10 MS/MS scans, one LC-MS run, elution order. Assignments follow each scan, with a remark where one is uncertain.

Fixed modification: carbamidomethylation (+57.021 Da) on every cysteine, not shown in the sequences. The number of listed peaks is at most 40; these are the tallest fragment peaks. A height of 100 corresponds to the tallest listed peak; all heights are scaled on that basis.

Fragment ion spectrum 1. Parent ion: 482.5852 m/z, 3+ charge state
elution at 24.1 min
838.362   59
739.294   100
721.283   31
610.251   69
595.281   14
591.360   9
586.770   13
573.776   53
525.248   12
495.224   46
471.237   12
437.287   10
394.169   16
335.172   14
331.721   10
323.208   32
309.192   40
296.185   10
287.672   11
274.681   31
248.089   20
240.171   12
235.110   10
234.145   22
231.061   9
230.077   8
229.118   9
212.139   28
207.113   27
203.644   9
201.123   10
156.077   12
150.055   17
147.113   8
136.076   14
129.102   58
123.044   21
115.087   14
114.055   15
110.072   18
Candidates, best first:
#1 KKPPR(+0.98)VEDTCSK (probable, 90%)
Labelled peaks: b2++ = 129.102, y1 = 147.113, int VE-CO = 201.123, int VE = 229.118, y2 = 234.145, b2-NH3 = 240.171, b5-NH3++ = 296.185, int KPP = 323.208, y4 = 495.224, y10-NH3++ = 586.770, b5-NH3 = 591.360, y10++ = 595.281, y5 = 610.251, y6-H2O = 721.283, y6 = 739.294, y7 = 838.362

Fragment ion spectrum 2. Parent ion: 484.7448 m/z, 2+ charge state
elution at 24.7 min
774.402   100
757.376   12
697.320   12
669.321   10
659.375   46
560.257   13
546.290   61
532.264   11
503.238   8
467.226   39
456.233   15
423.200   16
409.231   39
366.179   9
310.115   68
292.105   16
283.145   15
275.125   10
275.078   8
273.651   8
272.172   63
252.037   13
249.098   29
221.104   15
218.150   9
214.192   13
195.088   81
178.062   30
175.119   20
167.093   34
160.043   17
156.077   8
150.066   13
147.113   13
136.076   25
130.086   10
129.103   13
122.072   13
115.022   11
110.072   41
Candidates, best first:
#1 GHDIHHPR (confident, 99%)
Labelled peaks: immonium H = 110.072, a2 = 167.093, y1 = 175.119, b2 = 195.088, y2 = 272.172, y4++ = 273.651, int HH = 275.125, b3-H2O = 292.105, b3 = 310.115, int HDI = 366.179, y3 = 409.231, b4 = 423.200, y7++ = 456.233, int HDIH = 503.238, a5 = 532.264, y4 = 546.290, b5 = 560.257, y5 = 659.375, a6 = 669.321, b6 = 697.320, y6-NH3 = 757.376, y6 = 774.402

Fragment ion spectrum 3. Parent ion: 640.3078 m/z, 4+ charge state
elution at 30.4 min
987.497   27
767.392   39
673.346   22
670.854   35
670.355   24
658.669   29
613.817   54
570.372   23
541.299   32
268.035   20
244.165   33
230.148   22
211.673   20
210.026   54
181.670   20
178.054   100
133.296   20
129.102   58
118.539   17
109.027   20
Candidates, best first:
#1 EKEETSN(+0.98)EDRLTETKPEPEAPK (possible, 60%)
Labelled peaks: y1-H2O = 129.102, a2 = 230.148, y2 = 244.165, y5 = 541.299, y11++ = 613.817, y12++ = 670.355, y12++ 13C = 670.854, y7 = 767.392

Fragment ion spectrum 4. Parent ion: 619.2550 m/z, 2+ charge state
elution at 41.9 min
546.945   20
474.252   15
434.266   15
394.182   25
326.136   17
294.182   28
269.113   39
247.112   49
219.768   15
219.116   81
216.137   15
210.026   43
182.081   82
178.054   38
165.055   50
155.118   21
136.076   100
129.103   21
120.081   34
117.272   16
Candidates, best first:
#1 M(+15.99)VFTSSADGGSY (likely, 80%)
Labelled peaks: immonium F = 120.081, immonium Y = 136.076, y1 = 182.081, a2 = 219.116, b2 = 247.112, y2 = 269.113, y3 = 326.136, b3 = 394.182

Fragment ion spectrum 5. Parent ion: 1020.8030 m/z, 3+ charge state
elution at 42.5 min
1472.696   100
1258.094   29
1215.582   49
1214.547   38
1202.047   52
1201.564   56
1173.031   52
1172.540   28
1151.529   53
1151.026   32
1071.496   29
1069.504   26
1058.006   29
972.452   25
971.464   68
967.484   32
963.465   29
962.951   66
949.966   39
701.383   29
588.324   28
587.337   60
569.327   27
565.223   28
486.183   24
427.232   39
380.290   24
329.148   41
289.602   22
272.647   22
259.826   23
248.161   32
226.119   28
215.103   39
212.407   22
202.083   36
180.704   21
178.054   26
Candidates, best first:
#1 VDNSSLTGESEPQ(+0.98)SRGAEFTHENPLETK (probable, 90%)
Labelled peaks: int NS = 202.083, b2 = 215.103, y2 = 248.161, b3 = 329.148, b5-NH3 = 486.183, y5-H2O = 569.327, y5 = 587.337, y6 = 701.383, y17-NH3++ = 962.951, y8 = 967.484, y17++ = 971.464, y21++ = 1172.540, y22-NH3++ = 1214.547, y10 = 1215.582, y13 = 1472.696

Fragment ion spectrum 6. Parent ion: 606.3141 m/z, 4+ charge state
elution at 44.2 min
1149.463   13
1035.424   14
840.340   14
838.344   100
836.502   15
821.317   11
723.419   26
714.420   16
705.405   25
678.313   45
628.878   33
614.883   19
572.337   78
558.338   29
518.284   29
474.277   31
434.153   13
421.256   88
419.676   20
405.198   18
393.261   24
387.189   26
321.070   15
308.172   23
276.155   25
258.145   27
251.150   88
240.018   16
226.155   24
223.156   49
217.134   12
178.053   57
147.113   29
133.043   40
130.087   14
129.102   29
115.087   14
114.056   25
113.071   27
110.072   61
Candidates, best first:
#1 HLGIPKPFGPVIN(+0.98)GRCCLEEK (probable, 90%)
Labelled peaks: immonium H = 110.072, y1-H2O = 129.102, y1-NH3 = 130.087, immonium C(cam) = 133.043, y1 = 147.113, a2 = 223.156, int PK = 226.155, b2 = 251.150, y2-H2O = 258.145, y2 = 276.155, b3 = 308.172, int CC = 321.070, y3-H2O = 387.189, a4 = 393.261, y3 = 405.198, y6++ = 419.676, b4 = 421.256, int CCL = 434.153, b9++ = 474.277, y4 = 518.284, b11++ = 572.337, b12++ = 628.878, y5 = 678.313, y6-NH3 = 821.317, y6 = 838.344, y9-NH3 = 1149.463

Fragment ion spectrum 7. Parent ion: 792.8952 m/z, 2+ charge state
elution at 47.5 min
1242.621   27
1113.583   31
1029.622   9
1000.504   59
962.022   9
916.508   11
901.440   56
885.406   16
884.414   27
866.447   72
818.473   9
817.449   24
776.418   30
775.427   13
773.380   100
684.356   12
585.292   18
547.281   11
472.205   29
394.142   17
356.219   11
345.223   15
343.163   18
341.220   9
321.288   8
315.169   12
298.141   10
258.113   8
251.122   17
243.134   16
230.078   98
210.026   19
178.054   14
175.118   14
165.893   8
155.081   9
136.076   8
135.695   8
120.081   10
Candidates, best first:
#1 N(+0.98)NIELVQPESDAVR (possible, 55%)
#2 NN(+0.98)IELVQPESDAVR (possible, 45%)
Labelled peaks, assuming the first: y1 = 175.118, b2 = 230.078, int IE = 243.134, a3 = 315.169, int LVQ = 341.220, b3 = 343.163, y3 = 345.223, int IEL = 356.219, b4 = 472.205, y5 = 547.281, b5 = 585.292, b6 = 684.356, y7 = 773.380, y8-NH3 = 884.414, y8 = 901.440, y9 = 1000.504, y10 = 1113.583, y11 = 1242.621

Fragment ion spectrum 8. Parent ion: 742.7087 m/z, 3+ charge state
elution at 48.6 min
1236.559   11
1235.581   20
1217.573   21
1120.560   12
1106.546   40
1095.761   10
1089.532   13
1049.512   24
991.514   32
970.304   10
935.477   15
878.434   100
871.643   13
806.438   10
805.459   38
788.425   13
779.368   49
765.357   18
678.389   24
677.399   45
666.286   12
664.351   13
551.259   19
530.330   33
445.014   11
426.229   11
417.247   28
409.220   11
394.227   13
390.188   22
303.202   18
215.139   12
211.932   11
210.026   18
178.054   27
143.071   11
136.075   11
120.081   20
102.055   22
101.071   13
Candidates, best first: no reliable match

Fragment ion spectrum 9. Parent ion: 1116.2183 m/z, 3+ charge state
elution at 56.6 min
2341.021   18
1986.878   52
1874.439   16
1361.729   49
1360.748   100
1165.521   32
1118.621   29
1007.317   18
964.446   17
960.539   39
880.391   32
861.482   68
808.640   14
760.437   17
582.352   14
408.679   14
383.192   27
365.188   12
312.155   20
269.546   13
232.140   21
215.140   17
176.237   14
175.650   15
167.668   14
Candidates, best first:
#1 SQN(+0.98)GGEPDFHAVEPYTKKELSAVTFPDIIR (possible, 55%)
Labelled peaks: y6 = 760.437, y7 = 861.482, y10 = 1118.621, y12 = 1360.748

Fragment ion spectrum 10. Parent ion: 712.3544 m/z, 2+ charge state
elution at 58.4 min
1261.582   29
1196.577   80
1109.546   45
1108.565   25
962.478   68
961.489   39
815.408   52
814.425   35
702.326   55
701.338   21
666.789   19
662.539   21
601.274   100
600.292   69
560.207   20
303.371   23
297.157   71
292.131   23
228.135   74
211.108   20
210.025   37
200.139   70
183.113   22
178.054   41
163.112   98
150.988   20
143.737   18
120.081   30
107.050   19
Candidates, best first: none found

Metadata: Digestion protease: trypsin. Instrument = Q Exactive; fragmentation = HCD.